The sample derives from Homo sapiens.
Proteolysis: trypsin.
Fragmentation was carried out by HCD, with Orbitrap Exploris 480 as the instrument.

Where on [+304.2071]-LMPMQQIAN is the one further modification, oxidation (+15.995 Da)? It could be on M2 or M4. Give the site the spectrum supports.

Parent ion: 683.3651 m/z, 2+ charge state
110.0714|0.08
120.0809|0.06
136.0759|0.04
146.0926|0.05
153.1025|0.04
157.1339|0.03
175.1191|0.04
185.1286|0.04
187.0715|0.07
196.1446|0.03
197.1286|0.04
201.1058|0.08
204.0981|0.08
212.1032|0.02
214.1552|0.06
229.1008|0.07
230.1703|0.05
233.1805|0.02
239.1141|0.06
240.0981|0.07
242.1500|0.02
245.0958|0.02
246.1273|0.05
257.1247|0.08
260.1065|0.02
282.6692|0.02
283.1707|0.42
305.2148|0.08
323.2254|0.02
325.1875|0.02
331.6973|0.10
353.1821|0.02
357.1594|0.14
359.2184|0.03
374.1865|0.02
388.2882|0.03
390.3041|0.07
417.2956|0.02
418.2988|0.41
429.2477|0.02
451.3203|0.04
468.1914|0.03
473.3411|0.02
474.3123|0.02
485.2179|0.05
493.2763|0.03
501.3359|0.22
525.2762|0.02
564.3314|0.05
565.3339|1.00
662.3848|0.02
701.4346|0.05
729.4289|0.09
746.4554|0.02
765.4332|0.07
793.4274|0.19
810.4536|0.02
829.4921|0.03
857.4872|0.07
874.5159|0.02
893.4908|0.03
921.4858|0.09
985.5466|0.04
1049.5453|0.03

Site: M2. Peptide: [+304.2071]-LM[+15.9949]PMQQIAN. A fit to b2 at 565.3339 and b3 at 662.3848 is obtained with M2 and not with M4.

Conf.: very strong
Fragment ions:
565.3339,b2
418.2988,b1
501.3359,b2-CH4SO
793.4274,b4
357.1594,int(PMQ)
921.4858,b5
729.4289,b4-CH4SO
305.2148,intact tag
204.0981,y2
857.4872,b5-CH4SO
765.4332,a4
187.0715,y2-NH3
390.3041,a1
485.2179,int(PMQQ)
985.5466,b6-CH4SO
1049.5453,b6
893.4908,a5
662.3848,b3